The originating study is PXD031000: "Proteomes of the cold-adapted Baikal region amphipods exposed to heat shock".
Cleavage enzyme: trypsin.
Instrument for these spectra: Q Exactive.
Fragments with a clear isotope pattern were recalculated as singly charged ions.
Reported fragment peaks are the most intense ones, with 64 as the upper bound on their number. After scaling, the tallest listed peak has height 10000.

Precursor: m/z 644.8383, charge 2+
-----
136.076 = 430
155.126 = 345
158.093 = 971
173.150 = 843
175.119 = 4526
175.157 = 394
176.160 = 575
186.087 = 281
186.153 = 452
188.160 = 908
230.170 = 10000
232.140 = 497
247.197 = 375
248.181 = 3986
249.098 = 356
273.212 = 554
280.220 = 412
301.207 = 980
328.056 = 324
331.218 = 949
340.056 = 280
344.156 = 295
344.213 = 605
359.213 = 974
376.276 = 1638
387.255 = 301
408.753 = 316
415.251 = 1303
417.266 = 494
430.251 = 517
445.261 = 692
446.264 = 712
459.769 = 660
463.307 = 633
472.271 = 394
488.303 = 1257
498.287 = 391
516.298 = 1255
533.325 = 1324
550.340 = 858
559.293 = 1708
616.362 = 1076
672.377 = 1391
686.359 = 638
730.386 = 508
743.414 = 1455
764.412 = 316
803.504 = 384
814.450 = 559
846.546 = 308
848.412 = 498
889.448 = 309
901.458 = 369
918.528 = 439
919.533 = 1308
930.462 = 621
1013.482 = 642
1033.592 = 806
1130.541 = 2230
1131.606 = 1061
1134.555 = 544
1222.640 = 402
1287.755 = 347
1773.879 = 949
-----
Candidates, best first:
1. [TMT6plex]-EAELAANADR 99%
Chemical formula: C50[13C]4H90N15[15N]O20 | Calculated mass: 1287.6622 Da | Bond coverage: 7 of 9 | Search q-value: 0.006 | Termini: one end was not made by the enzyme | Residues whose order the peaks leave open: N7-D9
Peak identities: 175.12 is y1, 730.39 is y7, 930.46 is y9, 359.21 is b1, 430.25 is b2, 559.29 is b3, 672.38 is b4, 743.41 is b5, 814.45 is b6, 158.09 is y1-NH3, 344.16 is y3-NH3, 331.22 is a1, 230.17 is whole tag